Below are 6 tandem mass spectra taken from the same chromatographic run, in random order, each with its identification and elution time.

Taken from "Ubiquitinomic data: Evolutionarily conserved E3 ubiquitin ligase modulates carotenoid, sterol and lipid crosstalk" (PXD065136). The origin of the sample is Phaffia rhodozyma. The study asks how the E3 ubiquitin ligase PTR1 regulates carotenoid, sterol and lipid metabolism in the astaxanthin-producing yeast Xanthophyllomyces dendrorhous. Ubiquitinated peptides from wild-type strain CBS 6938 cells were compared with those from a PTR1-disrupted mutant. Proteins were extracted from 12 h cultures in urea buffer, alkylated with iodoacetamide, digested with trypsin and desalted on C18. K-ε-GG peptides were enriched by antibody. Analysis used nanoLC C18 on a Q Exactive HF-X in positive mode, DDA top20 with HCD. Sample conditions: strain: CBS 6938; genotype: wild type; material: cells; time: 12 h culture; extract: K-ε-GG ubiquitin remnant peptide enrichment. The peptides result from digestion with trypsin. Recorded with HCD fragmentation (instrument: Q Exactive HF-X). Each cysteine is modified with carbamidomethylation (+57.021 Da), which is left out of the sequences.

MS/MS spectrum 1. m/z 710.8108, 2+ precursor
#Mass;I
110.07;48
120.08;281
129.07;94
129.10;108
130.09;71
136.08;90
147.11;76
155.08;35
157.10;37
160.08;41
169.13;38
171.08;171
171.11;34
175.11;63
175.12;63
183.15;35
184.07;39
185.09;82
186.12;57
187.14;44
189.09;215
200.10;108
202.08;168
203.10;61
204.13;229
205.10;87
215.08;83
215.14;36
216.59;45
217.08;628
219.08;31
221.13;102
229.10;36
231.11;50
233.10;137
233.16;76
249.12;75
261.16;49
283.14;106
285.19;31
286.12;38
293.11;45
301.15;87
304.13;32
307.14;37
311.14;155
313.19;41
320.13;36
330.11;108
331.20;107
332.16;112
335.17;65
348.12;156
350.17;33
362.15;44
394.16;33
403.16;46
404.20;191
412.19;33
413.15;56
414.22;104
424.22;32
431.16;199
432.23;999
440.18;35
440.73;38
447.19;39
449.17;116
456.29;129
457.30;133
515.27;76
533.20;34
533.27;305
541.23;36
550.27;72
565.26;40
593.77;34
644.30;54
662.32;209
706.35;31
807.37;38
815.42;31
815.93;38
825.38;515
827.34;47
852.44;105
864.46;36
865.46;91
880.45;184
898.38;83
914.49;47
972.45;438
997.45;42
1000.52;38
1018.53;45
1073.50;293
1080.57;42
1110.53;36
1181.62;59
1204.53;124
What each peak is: 147.11 y1, 204.13 y2, 335.17 y3, 432.23 y4, 533.27 y5, 662.32 y6, 825.38 y7, 972.45 y8, 1073.50 y9, 1204.53 y10, 217.08 b2, 348.12 b3, 449.17 b4, 129.10 y1-H2O, 130.09 y1-NH3, 186.12 y2-H2O, 414.22 y4-H2O, 515.27 y5-H2O, 644.30 y6-H2O, 807.37 y7-H2O, 593.77 y10-H2O^2+, 330.11 b3-H2O, 431.16 b4-H2O, 189.09 a2, 320.13 a3, 205.10 int MT-CO, 215.08 int MT-H2O, 221.13 int TF-CO, 229.10 int PM, 231.11 int TF-H2O, 233.10 int MT, 249.12 int TF, 283.14 int FY-CO, 286.12 int PMG, 293.11 int YE, 311.14 int FY, 394.16 int YET, 412.19 int TFY, 440.18 int FYE, 541.23 int TFYE, 120.08 imm(F), 136.08 imm(Y)
Peptide: TDMTFYETPMGK
Confidence: very strong
Lower-ranked matches: none
Another precursor seems to contribute: TTFIACAGQTSLPLSHDPSK, charge 3, m/z 711.02; its peaks: 203.10 b2, 331.20 y3, 350.17 b3, 880.45 y8, 1080.57 y10, 1181.62 y11
RT: 71.6 min

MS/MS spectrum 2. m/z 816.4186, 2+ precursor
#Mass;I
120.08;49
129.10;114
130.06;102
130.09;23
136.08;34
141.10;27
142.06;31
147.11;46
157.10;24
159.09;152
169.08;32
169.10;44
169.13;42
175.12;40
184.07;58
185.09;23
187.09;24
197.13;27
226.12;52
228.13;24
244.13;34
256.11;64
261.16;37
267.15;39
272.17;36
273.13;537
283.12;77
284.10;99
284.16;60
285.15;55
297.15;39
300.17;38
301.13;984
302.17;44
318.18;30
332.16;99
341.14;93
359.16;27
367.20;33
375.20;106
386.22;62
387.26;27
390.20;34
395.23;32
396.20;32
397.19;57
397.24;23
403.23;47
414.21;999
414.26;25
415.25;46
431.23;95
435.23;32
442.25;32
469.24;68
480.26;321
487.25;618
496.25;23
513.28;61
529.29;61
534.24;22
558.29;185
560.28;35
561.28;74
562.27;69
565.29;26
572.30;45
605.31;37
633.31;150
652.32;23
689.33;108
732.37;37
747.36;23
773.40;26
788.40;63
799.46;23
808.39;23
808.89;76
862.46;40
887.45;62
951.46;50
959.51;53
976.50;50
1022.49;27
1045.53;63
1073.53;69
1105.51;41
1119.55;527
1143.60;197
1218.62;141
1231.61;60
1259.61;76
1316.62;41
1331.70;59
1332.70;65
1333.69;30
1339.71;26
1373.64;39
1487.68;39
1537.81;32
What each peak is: 147.11 y1, 390.20 y4, 487.25 y5, 558.29 y6, 689.33 y7, 788.40 y8, 951.46 y9, 1022.49 y10, 1119.55 y11, 560.28 y11^2+, 1218.62 y12, 1331.70 y13, 301.13 b2, 414.21 b3, 513.28 b4, 129.10 y1-H2O, 130.09 y1-NH3, 244.13 y2-H2O, 469.24 y5-H2O, 283.12 b2-H2O, 284.10 b2-NH3, 396.20 b3-H2O, 397.19 b3-NH3, 496.25 b4-NH3, 273.13 a2, 386.22 a3, 141.10 int PA-CO, 169.10 int PA, 169.13 int VP-CO, 197.13 int VP, 226.12 int APG, 272.17 int WI-CO, 297.15 int APGA, 300.17 int WI, 332.16 int PAY, 341.14 int PGAD, 431.23 int VPAY, 562.27 int PAYVM, 633.31 int PAYVMA, 136.08 imm(Y), 159.09 imm(W), 1332.70 y13 13C
Peptide: NWIVPAYVMAPGADK
Confidence: very strong
Lower-ranked matches: none
RT: 86.6 min

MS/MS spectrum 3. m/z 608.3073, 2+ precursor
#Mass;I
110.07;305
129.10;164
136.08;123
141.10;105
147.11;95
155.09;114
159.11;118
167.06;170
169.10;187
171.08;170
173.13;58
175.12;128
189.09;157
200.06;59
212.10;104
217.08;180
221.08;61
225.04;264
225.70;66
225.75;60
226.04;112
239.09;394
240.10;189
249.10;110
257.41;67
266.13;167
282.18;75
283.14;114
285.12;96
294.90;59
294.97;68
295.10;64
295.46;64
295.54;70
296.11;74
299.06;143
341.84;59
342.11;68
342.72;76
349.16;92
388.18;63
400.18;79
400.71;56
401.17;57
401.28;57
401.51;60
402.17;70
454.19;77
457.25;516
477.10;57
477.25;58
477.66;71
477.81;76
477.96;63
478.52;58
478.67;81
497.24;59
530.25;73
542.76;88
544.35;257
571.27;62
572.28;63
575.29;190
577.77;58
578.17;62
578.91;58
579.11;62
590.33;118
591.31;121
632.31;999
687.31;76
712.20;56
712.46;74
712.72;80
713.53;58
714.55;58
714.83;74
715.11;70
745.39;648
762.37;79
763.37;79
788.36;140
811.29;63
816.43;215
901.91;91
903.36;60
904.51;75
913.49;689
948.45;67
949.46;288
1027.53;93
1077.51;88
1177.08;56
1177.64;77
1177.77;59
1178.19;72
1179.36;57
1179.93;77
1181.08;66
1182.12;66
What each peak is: 175.12 y1, 575.29 y6, 632.31 y7, 745.39 y8, 816.43 y9, 913.49 y10, 457.25 y10^2+, 1027.53 y11, 189.09 b2, 400.18 b4, 171.08 b2-H2O, 285.12 b3-H2O, 454.19 b5-NH3, 282.18 int PAL, 283.14 int NPA
Peptide: STNPALGGQAGSR
Confidence: very strong
Lower-ranked matches: none
RT: 18.4 min

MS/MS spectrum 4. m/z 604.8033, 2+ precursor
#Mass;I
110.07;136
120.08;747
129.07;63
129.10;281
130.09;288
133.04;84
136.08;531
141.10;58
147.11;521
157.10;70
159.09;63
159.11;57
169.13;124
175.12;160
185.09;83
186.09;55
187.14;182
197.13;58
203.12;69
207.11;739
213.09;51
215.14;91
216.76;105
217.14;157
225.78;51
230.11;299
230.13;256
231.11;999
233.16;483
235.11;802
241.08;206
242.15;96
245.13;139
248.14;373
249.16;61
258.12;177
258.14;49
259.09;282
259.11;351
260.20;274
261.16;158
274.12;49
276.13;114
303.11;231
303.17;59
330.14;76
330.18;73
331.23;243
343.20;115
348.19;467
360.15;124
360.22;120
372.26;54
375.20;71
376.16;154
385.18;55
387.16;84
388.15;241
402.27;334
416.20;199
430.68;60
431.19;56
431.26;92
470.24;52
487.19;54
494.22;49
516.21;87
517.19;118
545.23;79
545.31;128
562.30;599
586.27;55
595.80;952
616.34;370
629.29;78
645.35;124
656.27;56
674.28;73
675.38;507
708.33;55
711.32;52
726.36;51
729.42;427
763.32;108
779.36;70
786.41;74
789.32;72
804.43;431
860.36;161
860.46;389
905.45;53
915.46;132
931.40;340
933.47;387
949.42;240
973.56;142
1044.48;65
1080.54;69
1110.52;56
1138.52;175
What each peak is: 147.11 y1, 260.20 y2, 331.23 y3, 402.27 y4, 562.30 y5, 675.38 y6, 804.43 y7, 933.47 y8, 1080.54 y9, 276.13 b2, 129.10 y1-H2O, 130.09 y1-NH3, 786.41 y7-H2O, 915.46 y8-H2O, 258.12 b2-H2O, 259.11 b2-NH3, 387.16 b3-H2O, 388.15 b3-NH3, 516.21 b4-H2O, 517.19 b4-NH3, 629.29 b5-H2O, 789.32 b6-H2O, 860.36 b7-H2O, 931.40 b8-H2O, 1044.48 b9-H2O, 248.14 a2, 595.80 precursor-H2O^2+, 241.08 int EE-H2O, 259.09 int EE, 274.12 int LC, 303.11 int CAA, 416.20 int LCAA, 120.08 imm(F), 133.04 imm(C(cam))
Peptide: QFEELCAAIK
Confidence: very strong
Lower-ranked matches: none
Another precursor seems to contribute: AYLMLANANVK, charge 2, m/z 604.33; its peaks: 235.11 b2, 348.19 b3, 360.22 y3, 431.26 y4, 545.31 y5, 616.34 y6, 729.42 y7, 860.46 y8
RT: 69.1 min

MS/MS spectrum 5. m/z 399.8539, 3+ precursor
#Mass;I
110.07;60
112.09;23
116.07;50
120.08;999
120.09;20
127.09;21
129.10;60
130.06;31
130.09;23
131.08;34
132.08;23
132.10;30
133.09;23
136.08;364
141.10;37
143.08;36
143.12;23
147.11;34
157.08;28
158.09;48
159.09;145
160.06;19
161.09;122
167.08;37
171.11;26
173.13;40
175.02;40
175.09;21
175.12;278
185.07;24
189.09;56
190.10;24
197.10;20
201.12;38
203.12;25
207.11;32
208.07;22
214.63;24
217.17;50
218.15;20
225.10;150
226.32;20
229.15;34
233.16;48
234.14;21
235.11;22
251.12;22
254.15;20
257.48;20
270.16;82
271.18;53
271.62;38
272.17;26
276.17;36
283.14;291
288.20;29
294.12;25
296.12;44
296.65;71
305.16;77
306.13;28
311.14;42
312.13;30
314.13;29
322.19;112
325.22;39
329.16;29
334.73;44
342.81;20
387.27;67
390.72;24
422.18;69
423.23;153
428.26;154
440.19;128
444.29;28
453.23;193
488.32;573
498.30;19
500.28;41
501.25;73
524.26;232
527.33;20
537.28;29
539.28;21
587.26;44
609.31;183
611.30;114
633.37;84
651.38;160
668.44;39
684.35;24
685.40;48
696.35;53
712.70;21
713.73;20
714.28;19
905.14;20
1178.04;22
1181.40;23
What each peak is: 175.12 y1, 322.19 y2, 453.23 y3, 524.26 y4, 611.30 y5, 225.10 b2, 312.13 b3, 440.19 b4, 587.26 b5, 158.09 y1-NH3, 305.16 y2-NH3, 294.12 b3-H2O, 422.18 b4-H2O, 197.10 a2, 110.07 imm(H), 112.09 imm(R-NH3), 120.08 imm(F)
Peptide: SHSQFSAMFR
Confidence: very strong
Lower-ranked matches: none
RT: 52.8 min

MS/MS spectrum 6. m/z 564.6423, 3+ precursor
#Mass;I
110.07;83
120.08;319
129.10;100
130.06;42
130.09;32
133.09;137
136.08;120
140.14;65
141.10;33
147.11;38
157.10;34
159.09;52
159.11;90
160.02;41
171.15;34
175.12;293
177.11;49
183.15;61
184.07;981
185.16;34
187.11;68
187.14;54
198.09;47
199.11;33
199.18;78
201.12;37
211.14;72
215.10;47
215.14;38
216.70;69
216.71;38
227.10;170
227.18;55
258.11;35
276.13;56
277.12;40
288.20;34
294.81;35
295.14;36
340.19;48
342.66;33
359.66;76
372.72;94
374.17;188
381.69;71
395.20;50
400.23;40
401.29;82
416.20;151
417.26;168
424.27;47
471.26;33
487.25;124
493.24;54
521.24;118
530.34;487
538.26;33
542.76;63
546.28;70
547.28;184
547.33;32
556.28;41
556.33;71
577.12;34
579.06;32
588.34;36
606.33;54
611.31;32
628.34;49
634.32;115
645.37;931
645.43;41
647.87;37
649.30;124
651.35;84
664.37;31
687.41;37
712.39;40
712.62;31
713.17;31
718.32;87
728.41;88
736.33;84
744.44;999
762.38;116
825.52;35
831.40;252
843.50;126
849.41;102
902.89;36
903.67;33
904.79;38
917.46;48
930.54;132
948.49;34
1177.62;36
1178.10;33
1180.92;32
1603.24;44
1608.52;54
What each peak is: 175.12 y1, 417.26 y2, 530.34 y3, 645.37 y4, 744.44 y5, 372.72 y5^2+, 843.50 y6, 930.54 y7, 211.14 b2, 340.19 b3, 487.25 b4, 634.32 b5, 762.38 b6, 849.41 b7, 948.49 b8, 400.23 y2-NH3, 628.34 y4-NH3, 831.40 b7-H2O, 183.15 a2, 606.33 a5, 159.11 int SV-CO, 187.11 int SV, 199.11 int PE-CO, 215.10 int VD, 227.10 int PE, 276.13 int FQ, 277.12 int EF, 295.14 int FF, 374.17 int PEF, 471.26 int DLK[GG], 521.24 int PEFF, 649.30 int PEFFQ, 736.33 int PEFFQS, 120.08 imm(F)
Peptide: IPEFFQSVVDLK[GG]R
Confidence: very strong
Lower-ranked matches: none
RT: 86.2 min